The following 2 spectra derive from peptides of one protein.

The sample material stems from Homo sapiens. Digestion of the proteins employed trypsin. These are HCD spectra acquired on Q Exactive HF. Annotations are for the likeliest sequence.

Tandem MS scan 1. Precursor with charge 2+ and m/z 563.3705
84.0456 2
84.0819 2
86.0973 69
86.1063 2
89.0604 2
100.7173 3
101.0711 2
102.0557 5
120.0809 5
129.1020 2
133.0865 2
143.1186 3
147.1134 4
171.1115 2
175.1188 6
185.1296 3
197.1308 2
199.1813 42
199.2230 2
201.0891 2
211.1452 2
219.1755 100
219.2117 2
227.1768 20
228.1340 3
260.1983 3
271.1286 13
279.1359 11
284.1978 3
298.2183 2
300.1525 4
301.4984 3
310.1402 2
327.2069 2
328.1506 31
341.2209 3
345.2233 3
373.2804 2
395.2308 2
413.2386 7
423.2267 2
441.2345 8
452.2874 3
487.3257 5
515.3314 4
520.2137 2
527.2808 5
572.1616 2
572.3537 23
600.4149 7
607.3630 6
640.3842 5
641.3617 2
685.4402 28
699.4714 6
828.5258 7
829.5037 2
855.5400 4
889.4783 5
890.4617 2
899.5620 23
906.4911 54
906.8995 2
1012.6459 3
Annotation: 147.1134 y1 +K, 260.1983 y2 +I, 373.2804 y3 +I, 487.3257 y4 +N, 600.4149 y5 +I, 699.4714 y6 +V, 828.5258 y7 +E, 899.5620 y8 +A, 1012.6459 y9 +L, 227.1768 b2 +LL, 298.2183 b3 +A, 129.1020 y1-H2O, 199.1813 a2, 327.2069 internal VIN, 341.2209 internal INI, 413.2386 internal LAEV, 84.0456 immonium E-H2O, 84.0819 immonium K-NH3, 86.0973 immonium L/I, 102.0557 immonium E
Proposed sequence: LLAEVINIIK
Match probability: 99%

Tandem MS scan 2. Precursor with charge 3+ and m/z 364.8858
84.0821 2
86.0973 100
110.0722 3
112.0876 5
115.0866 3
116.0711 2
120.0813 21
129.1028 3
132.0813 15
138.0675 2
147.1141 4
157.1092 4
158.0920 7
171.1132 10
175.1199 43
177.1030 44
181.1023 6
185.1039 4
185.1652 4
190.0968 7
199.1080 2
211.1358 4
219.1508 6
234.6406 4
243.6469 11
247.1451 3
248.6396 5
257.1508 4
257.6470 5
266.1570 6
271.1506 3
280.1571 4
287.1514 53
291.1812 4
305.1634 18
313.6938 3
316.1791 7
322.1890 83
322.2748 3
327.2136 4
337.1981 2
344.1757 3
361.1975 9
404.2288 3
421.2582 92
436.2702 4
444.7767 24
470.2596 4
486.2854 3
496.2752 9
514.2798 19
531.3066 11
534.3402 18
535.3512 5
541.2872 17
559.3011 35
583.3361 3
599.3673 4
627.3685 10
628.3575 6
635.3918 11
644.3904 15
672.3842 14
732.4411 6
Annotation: 175.1199 y1 +R, 322.1890 y2 +F, 421.2582 y3 +V, 534.3402 y4 +L, 635.3918 y5 +T, 732.4411 y6 +P, 444.7767 y7++ +R, 361.1975 b2 +(+57.02)-FR, 181.1023 b2++, 559.3011 b4 +PT, 280.1571 b4++, 672.3842 b5 +L, 157.1092 y1-H2O, 158.0920 y1-NH3, 305.1634 y2-NH3, 404.2288 y3-NH3, 344.1757 b2-NH3, 541.2872 b4-H2O, 271.1506 b4-H2O++, 177.1030 a1, 531.3066 a4, 644.3904 a5, 171.1132 internal PT-CO, 199.1080 internal PT, 219.1508 internal VF-CO, 247.1451 internal VF, 86.0973 immonium L/I, 112.0876 immonium R-NH3, 120.0813 immonium F
Proposed sequence: (+57.02)-FRPTLVFR
Match probability: 90%

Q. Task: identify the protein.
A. 4-aminobutyrate aminotransferase, mitochondrial (ABAT, P80404).

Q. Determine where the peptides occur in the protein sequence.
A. LLAEVINIIK (391-400), FRPTLVFR (474-481).

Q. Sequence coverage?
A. 18 of 500 residues (4%).